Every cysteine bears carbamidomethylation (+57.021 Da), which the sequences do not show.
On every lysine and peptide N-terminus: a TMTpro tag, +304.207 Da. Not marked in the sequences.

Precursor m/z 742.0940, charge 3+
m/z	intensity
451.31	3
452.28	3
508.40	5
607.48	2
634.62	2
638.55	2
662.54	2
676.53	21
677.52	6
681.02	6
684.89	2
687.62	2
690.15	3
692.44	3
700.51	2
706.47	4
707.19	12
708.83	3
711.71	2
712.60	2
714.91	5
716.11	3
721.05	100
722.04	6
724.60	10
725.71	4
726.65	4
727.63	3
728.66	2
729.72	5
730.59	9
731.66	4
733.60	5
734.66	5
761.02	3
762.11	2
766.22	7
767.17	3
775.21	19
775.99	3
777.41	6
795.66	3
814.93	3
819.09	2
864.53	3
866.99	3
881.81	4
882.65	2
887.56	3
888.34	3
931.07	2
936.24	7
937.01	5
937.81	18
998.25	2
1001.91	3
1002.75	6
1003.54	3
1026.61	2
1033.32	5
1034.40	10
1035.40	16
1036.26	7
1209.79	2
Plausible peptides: {"M(ox)KMPTFSTPGAK": "80%", "MKM(ox)PTFSTPGAK": "15%"}
Positional isomers that this scan does not fully resolve.
Protein: Neuroblast differentiation-associated protein AHNAK (AHNAK, Q09666)
Species: Homo sapiens
Precursor neutral mass: 2223.260 Da
Fragment ions (top candidate):
| m/z | ion |
|---|---|
| 451.31 | y1 |
| 676.53 | y4 |
| 677.52 | y4 M+1 |
| 724.60 | b7++ |
| 775.21 | b8++ |
| 777.41 | y5 |
| 864.53 | y6 |
| 1209.79 | y9 |

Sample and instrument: Origin (species): Homo sapiens. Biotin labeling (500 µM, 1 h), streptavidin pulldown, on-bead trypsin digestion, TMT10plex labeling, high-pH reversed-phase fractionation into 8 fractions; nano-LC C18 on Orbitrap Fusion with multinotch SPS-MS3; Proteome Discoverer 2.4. Conditions of this sample: strain: HEK293A; material: cells; extract: streptavidin pulldown of biotinylated proteins; multiplexed conditions: Galphaq(Q209L)-TurboID, Galphaq(wild type)-TurboID, TurboID-CaaX control. Digestion of the proteins employed trypsin. The instrument in this experiment was Orbitrap Fusion; ions were fragmented by CID. Fragments were measured at unit resolution, so match them within 0.5 m/z.